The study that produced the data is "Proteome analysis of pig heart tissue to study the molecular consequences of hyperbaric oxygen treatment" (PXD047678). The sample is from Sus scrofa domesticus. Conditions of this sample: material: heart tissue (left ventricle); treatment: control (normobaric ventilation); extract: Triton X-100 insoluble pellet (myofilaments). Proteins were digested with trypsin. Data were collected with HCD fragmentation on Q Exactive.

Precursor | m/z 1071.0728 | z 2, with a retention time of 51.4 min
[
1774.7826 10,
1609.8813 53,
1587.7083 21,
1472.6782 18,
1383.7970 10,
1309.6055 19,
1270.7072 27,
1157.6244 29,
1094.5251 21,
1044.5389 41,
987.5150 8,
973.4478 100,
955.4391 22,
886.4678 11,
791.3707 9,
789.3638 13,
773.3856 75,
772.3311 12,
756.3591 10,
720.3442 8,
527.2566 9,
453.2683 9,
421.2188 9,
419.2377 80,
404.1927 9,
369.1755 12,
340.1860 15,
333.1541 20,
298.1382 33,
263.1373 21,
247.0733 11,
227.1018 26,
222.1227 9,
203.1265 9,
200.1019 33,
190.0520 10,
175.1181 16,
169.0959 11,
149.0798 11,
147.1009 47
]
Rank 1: AQFGQPEILLGTIPGTGGTQR, 99%
PTMs: none; Molecular formula: C94H153N27O30; Monoisotopic mass: 2140.1277 Da; Error: +1.6 ppm; Explained intensity: 40%; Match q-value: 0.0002; Neutral mass: 2140.131 Da
Peak annotations:
[
1774.7826 10 (?),
1609.8813 53 (y16),
1587.7083 21 (?),
1472.6782 18 (?),
1383.7970 10 (y14),
1309.6055 19 (?),
1270.7072 27 (y13),
1157.6244 29 (y12),
1094.5251 21 (?),
1044.5389 41 (y11),
987.5150 8 (y10),
973.4478 100 (?),
955.4391 22 (?),
886.4678 11 (y9),
791.3707 9 (?),
789.3638 13 (?),
773.3856 75 (y8),
772.3311 12 (?),
756.3591 10 (y8-NH3),
720.3442 8 (?),
527.2566 9 (?),
453.2683 9 (internal PEIL),
421.2188 9 (?),
419.2377 80 (?),
404.1927 9 (b4),
369.1755 12 (?),
340.1860 15 (internal PEI),
333.1541 20 (internal QFG),
298.1382 33 (?),
263.1373 21 (?),
247.0733 11 (?),
227.1018 26 (?),
222.1227 9 (?),
203.1265 9 (?),
200.1019 33 (b2),
190.0520 10 (?),
175.1181 16 (y1),
169.0959 11 (?),
149.0798 11 (?),
147.1009 47 (?)
]